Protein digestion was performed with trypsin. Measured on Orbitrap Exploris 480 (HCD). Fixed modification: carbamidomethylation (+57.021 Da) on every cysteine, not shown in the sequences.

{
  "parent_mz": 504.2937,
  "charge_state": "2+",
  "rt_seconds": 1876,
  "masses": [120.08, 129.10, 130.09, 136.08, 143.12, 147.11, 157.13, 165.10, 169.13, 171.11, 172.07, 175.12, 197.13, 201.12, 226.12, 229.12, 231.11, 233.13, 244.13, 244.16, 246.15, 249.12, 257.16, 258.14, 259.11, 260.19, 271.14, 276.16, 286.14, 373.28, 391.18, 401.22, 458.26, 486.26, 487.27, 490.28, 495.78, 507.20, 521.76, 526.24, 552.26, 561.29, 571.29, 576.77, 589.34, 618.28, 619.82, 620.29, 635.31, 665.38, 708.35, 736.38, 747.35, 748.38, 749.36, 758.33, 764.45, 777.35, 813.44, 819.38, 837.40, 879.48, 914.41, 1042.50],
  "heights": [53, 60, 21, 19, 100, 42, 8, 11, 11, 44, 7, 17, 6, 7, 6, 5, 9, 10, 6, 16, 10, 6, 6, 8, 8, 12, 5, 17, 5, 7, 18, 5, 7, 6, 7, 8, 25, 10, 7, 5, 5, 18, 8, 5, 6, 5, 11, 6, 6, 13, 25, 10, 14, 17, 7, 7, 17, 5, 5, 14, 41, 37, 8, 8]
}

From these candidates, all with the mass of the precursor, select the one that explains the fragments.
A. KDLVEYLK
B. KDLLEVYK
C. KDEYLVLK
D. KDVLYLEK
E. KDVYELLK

KDVYELLK (E). Matched b and y ions by option: 6 for A, 4 for B, 6 for C, 6 for D and 9 for E.

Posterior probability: 0.99
Labelled peaks: {"147.11": "y1", "260.19": "y2", "373.28": "y3", "665.38": "y5", "764.45": "y6", "879.48": "y7", "244.13": "b2", "635.31": "b5", "748.38": "b6", "129.10": "y1-H2O", "130.09": "y1-NH3", "226.12": "b2-H2O", "618.28": "b5-NH3", "495.78": "p-NH3²⁺", "507.20": "internal DVYE", "136.08": "imm(Y)"}